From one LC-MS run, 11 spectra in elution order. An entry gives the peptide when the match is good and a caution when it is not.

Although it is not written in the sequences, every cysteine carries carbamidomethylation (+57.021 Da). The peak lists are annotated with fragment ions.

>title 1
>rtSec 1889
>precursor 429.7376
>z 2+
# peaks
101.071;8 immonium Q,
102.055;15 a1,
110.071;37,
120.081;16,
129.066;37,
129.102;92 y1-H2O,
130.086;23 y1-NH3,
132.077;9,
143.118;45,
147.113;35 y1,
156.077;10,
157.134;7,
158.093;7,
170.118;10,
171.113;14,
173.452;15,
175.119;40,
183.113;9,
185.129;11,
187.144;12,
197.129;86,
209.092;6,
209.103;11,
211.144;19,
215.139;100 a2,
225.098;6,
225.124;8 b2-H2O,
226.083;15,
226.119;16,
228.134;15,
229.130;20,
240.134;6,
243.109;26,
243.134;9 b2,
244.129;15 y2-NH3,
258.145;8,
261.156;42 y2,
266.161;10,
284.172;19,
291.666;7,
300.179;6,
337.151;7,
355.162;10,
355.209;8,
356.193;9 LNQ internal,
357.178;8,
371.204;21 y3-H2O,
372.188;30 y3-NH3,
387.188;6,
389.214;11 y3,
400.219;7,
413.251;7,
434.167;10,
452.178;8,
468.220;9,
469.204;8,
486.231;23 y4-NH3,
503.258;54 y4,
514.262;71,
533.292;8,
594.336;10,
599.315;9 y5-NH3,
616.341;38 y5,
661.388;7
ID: EILNQNK
Confidence: fairly high, 95%
Could also be: n/a

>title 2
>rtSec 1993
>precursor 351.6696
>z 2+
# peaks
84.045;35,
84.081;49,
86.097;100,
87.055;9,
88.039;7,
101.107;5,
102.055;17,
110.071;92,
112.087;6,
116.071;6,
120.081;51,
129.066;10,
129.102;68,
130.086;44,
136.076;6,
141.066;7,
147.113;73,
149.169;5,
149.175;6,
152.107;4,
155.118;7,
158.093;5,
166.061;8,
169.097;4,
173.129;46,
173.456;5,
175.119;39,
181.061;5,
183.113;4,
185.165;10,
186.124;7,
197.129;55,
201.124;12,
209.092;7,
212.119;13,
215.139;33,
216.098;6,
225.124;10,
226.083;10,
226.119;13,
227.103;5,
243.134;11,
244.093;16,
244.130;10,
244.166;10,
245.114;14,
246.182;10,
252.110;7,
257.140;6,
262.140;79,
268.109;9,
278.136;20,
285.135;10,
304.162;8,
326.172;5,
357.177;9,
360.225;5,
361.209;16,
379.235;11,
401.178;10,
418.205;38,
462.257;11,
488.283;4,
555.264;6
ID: unassigned

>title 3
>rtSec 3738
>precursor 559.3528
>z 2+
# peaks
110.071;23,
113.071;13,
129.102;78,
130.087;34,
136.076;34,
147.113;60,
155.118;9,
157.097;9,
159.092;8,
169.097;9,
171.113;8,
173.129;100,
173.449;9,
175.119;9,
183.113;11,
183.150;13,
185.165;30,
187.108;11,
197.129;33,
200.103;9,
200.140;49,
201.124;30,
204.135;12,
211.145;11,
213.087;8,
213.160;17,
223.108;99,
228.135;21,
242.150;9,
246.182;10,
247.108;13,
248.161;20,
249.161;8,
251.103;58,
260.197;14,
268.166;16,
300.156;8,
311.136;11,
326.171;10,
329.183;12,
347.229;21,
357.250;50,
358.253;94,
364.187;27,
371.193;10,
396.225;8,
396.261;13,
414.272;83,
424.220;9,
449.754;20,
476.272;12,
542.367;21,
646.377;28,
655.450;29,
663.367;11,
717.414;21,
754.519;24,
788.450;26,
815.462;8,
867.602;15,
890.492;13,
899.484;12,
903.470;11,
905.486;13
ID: unidentified
Some peaks fit a peptide that may have been co-isolated: SLQAAGLEVTK [z=2] - y1 147.113, b2 201.124, y2 248.161, b3 329.183, y3 347.229, y4 476.272, y6 646.377, y7 717.414, y8 788.450

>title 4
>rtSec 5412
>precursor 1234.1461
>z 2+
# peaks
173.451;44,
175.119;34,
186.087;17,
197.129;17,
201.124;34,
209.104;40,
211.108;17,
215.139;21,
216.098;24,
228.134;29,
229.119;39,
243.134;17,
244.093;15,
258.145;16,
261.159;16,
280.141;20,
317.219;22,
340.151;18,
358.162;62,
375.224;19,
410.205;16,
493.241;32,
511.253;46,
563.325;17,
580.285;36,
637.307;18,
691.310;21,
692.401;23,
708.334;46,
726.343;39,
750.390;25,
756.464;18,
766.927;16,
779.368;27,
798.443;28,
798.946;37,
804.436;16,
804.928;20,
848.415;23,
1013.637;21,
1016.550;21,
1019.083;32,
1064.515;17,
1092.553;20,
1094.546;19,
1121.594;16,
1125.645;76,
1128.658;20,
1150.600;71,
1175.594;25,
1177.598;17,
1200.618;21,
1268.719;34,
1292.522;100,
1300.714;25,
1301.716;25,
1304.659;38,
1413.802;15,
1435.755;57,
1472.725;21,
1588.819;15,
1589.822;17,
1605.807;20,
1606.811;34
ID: unassigned
Some peaks fit a peptide that may have been co-isolated: AHASNVGIAENIGNGNSAVGFLVEK [z=2] - b2 209.104, b3 280.141, y3 375.224, b6 580.285, b7 637.307, y6 692.401, b8 750.390, b11 1064.515, b12 1177.598

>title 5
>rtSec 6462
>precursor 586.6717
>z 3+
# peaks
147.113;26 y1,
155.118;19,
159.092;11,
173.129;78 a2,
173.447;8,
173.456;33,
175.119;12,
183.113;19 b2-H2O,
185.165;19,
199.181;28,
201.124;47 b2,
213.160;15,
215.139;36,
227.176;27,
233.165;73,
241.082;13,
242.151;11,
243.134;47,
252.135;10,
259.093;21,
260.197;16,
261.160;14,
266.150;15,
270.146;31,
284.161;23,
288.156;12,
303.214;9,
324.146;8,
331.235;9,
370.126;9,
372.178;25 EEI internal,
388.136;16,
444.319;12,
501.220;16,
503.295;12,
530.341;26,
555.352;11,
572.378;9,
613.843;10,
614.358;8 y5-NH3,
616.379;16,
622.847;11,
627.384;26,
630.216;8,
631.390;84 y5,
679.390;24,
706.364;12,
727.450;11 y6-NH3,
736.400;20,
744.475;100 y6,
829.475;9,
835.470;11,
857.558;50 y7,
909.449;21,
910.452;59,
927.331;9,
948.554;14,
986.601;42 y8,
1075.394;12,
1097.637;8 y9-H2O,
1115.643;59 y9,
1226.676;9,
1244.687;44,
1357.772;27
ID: SIKTNVEEILQDIKK
Confidence: fairly high, 90%
Could also be: n/a

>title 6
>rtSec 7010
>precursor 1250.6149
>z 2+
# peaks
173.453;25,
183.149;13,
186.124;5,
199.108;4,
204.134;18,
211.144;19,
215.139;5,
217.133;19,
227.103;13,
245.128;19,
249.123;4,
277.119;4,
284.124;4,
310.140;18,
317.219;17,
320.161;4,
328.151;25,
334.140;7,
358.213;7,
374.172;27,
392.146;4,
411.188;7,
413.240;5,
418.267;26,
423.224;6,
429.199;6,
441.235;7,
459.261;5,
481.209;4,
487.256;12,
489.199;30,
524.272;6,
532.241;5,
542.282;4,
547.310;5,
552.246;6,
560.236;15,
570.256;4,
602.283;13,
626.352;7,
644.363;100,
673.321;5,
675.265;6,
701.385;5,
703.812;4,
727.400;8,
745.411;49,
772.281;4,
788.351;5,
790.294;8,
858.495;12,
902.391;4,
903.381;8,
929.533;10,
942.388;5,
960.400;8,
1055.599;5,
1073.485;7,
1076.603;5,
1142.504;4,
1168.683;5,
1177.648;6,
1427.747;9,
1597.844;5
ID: none found
Some peaks fit a peptide that may have been co-isolated: LPFEDANDGISYTFAITPETLGK [z=2] - y2 204.134, b2 211.144, y3 317.219, b3 358.213, y4 418.267, b4 487.256, y5 547.310, b5 602.283, y6 644.363, b6 673.321, y7 745.411, y8 858.495, b8 902.391, y9 929.533, y10 1076.603, y11 1177.648, y13 1427.747, y15 1597.844

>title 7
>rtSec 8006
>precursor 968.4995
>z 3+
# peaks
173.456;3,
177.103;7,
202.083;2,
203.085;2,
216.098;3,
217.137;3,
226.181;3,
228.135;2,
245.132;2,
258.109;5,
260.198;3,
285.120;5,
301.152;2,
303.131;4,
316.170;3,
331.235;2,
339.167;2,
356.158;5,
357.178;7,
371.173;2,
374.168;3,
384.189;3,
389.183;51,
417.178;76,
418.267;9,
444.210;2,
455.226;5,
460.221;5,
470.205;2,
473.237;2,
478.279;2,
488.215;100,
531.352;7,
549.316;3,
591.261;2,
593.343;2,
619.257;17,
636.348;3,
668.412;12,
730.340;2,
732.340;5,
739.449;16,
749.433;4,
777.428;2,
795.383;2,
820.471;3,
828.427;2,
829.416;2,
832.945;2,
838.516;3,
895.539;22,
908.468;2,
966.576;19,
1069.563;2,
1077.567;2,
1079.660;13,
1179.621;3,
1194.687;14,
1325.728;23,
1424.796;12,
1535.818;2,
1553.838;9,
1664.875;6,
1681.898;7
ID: unassigned
Some peaks fit a peptide that may have been co-isolated: QTGFAMLATNSVQEVMDLAGVAHLSALK [z=3] - y2 260.198, y3 331.235, y4 418.267, y5 531.352, y6 668.412, y7 739.449, y8 838.516, y9 895.539, y10 966.576, y11 1079.660, y12 1194.687, y13 1325.728, y14 1424.796, y15 1553.838, y16 1681.898

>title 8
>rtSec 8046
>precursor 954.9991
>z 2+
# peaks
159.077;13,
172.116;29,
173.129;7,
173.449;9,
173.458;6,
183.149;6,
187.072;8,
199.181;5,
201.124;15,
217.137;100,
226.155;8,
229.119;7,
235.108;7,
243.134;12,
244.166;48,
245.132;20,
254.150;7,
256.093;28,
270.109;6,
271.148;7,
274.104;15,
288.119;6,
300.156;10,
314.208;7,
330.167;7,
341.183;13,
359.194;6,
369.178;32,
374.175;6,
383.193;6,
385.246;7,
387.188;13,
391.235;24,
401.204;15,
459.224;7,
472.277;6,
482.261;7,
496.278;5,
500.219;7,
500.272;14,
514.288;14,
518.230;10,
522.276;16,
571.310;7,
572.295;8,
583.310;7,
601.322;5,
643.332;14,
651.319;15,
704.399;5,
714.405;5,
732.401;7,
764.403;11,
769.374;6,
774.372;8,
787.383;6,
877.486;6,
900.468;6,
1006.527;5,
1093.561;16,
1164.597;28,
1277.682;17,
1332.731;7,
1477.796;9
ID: not identified
Some peaks fit a peptide that may have been co-isolated: MINASLIASEIIEMFPK [z=2] - y2 244.166, b2 245.132, y3 391.235, y4 522.276, y5 651.319, y6 764.403, y7 877.486, y8 1006.527, y9 1093.561, y10 1164.597, y11 1277.682, y13 1477.796

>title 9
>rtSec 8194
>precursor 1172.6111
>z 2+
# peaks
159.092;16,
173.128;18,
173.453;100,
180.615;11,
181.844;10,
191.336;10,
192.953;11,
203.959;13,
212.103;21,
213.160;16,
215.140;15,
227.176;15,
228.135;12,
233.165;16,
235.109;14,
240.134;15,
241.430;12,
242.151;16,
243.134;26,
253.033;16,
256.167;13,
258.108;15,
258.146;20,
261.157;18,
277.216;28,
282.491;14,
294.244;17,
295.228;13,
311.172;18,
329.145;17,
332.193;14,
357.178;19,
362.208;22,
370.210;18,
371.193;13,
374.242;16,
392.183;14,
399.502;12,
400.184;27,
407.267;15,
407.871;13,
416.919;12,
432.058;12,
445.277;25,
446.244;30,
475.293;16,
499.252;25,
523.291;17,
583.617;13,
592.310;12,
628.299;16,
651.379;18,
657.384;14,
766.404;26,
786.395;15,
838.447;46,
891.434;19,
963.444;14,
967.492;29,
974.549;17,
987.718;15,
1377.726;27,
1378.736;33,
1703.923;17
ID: no confident match

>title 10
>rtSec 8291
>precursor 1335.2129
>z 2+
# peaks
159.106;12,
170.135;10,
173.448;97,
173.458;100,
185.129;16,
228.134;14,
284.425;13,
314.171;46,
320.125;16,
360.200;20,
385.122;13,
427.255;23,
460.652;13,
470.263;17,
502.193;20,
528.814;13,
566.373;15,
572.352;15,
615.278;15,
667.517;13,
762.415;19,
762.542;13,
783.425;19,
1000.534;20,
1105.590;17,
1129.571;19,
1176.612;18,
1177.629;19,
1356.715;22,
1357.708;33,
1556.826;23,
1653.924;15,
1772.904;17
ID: not identified

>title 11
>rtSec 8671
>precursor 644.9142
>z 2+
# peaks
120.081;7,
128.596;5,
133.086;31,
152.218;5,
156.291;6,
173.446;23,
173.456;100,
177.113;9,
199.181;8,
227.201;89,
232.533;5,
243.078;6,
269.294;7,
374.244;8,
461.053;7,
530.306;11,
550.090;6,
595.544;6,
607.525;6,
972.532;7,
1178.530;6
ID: not identified

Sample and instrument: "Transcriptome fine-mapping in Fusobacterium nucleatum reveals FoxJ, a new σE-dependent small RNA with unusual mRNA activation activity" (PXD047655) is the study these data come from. The biological source of the sample is Fusobacterium nucleatum subsp. nucleatum ATCC 23726. The study maps transcript 5' and 3' ends in Fusobacterium nucleatum and characterises FoxJ, a sigma E-dependent small RNA. Proteomics compared cells overexpressing FoxJ from a plasmid with empty-plasmid controls, by analysis of an excised SDS gel band and by label-free total proteome analysis. Sample conditions: strain: ATCC 23726; material: cells; genome: NZ_CP028109.1. Peptides were produced with trypsin as the protease. MS instrument: Orbitrap Fusion | fragmentation: HCD.